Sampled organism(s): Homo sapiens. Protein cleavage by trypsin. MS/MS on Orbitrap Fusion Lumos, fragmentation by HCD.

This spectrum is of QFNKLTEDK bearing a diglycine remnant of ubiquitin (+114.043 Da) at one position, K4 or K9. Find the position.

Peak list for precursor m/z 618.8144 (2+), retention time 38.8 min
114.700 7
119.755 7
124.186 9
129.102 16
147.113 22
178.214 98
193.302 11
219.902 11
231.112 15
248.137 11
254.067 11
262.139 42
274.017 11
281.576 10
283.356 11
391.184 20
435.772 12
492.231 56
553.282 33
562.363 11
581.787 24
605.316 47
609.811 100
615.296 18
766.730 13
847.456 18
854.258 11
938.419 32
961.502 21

ion(s): y2 at 262.139, y4 at 492.231 and y5 at 605.316 | fits: K4 | does not fit: K9. Result: site K4, QFNK[+114.0429]LTEDK.

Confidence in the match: 0.99
Matched peaks:
p-H2O^2 609.811
y4 492.231
y5 605.316
y2 262.139
y1 147.113
y7 961.502
y3 391.184
b4-NH3 615.296
y6 847.456
y1-H2O 129.102
a2 248.137